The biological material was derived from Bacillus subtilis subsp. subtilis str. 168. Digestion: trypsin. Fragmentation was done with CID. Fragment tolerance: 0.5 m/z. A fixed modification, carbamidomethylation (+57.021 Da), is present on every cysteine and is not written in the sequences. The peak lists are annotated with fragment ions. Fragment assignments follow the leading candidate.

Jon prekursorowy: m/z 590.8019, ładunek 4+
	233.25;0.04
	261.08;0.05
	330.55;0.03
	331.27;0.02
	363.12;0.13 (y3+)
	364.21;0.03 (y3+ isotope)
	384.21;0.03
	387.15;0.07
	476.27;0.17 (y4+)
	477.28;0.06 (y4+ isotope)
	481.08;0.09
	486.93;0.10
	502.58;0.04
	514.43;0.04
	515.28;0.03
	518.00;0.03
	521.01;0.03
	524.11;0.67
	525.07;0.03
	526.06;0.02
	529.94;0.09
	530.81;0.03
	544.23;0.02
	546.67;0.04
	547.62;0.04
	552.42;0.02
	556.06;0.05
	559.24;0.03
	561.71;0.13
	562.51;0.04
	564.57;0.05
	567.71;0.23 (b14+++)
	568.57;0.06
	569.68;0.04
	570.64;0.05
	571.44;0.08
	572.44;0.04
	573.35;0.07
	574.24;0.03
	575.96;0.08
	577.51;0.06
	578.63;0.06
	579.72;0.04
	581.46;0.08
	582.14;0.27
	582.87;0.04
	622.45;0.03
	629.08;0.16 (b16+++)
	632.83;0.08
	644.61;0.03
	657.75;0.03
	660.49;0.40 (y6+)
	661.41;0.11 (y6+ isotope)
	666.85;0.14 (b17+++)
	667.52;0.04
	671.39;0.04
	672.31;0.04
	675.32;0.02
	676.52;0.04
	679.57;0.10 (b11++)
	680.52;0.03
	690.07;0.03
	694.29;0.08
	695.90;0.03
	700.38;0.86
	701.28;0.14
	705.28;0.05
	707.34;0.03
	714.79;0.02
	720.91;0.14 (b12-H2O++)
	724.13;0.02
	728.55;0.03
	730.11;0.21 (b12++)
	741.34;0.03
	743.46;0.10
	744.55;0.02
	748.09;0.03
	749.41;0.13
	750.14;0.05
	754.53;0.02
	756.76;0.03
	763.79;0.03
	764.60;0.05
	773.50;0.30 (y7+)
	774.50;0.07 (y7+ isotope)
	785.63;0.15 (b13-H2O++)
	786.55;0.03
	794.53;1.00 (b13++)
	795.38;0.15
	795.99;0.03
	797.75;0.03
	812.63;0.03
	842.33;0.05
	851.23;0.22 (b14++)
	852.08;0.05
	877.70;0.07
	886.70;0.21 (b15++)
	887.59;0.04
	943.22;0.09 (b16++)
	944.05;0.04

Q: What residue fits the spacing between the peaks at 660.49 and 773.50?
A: Taking the difference yields 113.01, in agreement with leucine or isoleucine (L/I), residue mass 113.08.

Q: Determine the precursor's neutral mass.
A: With 1.00728 as the proton mass, (m/z − 1.00728) × 4 = 2359.178 Da.

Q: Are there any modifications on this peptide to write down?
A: No, there is none to report.

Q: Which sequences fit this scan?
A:
  RYSQMTPHELNTEIALLSEK: almost certain, 98%

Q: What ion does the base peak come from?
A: At m/z 794.53: b13++, corresponding to the first 13 residues (RYSQMTPHELNTE), charge 2+.